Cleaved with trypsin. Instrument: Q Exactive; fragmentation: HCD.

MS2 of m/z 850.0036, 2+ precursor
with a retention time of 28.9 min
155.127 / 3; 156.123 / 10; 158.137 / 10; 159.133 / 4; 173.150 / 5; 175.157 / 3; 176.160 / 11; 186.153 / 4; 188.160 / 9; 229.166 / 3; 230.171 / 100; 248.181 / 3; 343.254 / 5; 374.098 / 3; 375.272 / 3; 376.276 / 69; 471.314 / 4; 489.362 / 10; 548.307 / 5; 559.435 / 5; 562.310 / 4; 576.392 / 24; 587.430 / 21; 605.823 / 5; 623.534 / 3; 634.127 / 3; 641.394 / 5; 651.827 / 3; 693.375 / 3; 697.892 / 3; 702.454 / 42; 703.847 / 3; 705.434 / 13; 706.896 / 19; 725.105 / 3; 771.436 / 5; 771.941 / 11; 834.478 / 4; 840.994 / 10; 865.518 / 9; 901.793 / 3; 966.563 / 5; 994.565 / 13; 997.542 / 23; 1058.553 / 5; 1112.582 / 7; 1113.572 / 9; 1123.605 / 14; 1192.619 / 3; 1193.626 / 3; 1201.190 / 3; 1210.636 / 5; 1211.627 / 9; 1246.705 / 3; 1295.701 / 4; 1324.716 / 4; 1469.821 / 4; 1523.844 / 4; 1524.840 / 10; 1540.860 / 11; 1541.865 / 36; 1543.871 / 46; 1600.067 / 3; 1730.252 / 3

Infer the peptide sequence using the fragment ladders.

Precursor m/z = 850.0036, charge = 2+, neutral mass = 1697.993 Da.

Reading the y ions from the C-terminus, with water plus a proton (19.018) as the start:
y1 376.276: +357.258 = K(+229.16)
y2 489.362: +113.086 = L/I
y3 576.392: +87.030 = S
y4 705.434: +129.042 = E
y5 834.478: +129.044 = E
y6 997.542: +163.064 = Y
MH+ - last y ion: 701.46 = possibly D + K(+229.16), after taking off the terminal +229.16 (order not shown)

b series, N-terminal end first, starting from the mass of a proton (1.007):
b1 587.430: +586.423 = K(+229.16) with the terminal +229.16
b2 702.454: +115.024 = D
b3 865.518: +163.064 = Y
b4 994.565: +129.047 = E
b5 1123.605: +129.040 = E
b6 1210.636: +87.031 = S
Subtract the last b ion from the whole peptide (MH+, less water): 470.35 = possibly K(+229.16) + L/I (order not shown)

Answer: the peptide is (+229.16)-K(+229.16)DYEESIK(+229.16), with calculated mass 1697.981 Da. Caveat: nothing in these steps tells L from I.

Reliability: 99%
Explained peaks: 230.171 intact tag | 376.276 y1 | 702.454 b2 | 576.392 y3 | 997.542 y6 | 587.430 b1 | 1123.605 b5 | 705.434 y4 | 994.565 b4 | 489.362 y2 | 840.994 precursor-H2O²⁺ | 865.518 b3 | 559.435 a1 | 1210.636 b6 | 966.563 a4 | 605.823 b6²⁺ | 562.310 b5²⁺ | 834.478 y5 | 1193.626 b6-H2O 13C | 1192.619 b6-H2O